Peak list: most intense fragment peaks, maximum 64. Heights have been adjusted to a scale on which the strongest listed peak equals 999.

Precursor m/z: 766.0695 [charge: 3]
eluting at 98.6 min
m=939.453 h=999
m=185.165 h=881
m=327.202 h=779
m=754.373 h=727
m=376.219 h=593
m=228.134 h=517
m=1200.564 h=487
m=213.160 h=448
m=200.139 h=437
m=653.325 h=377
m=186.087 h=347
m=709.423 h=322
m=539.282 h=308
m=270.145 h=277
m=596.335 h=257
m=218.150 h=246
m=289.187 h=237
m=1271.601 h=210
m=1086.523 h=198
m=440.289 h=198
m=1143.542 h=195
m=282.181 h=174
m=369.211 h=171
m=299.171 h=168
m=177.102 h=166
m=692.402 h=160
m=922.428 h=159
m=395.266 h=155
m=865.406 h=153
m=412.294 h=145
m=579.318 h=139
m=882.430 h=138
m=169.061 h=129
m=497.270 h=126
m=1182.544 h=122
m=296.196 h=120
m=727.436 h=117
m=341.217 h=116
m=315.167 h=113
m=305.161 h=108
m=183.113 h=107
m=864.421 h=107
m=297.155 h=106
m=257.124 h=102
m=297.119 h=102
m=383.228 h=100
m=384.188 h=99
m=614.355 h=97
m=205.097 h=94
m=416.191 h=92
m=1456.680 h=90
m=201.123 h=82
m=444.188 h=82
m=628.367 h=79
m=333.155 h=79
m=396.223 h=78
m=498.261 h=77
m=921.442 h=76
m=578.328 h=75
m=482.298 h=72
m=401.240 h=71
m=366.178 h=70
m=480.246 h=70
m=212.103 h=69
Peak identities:
y2 +AK: 218.150
y3 +A: 289.187
y4 +S: 376.219
y5 +Y: 539.282
y5(2+): 270.145
y6 +N: 653.325
y7 +T: 754.373
y8 +Q: 882.430
y9 +G: 939.453
y10 +F: 1086.523
y11 +G: 1143.542
y12 +G: 1200.564
y13 +A: 1271.601
y15 +GQ: 1456.680
b2 +VI: 213.160
b3 +N: 327.202
b4 +I: 440.289
b6 +SS: 614.355
b7 +I: 727.436
y2-18: 200.139
y2-17: 201.123
y8-18: 864.421
y8-17: 865.406
y9-18: 921.442
y9-17: 922.428
y12-18: 1182.544
b6-18: 596.335
b7-18: 709.423
a2: 185.165
a4: 412.294
GF-28 internal: 177.102
GQ internal: 186.087
GF internal: 205.097
IN internal: 228.134
GQA internal: 257.124
NIS-18 internal: 297.155
IGQ internal: 299.171
NIS internal: 315.167
FGQ internal: 333.155
INI internal: 341.217
ISSI internal: 401.240
Best candidate: VINISSIIGQAGGFGQTNYSAAK
Posterior probability: 0.99
Formula: C101H162N28O33 | Calculated mass: 2295.1859 Da | Precursor error: +0.3 ppm | Bond coverage: 18 of 22 | Organism: Priestia megaterium | Precursor neutral mass: 2295.187 Da | Order not fixed by the main ion series: V1-I2, G9-Q10, A22-K23

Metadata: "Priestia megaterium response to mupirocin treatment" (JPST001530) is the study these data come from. The specimen is from Priestia megaterium NBRC 15308 = ATCC 14581. The protease here was trypsin. Spectra were acquired on Q Exactive.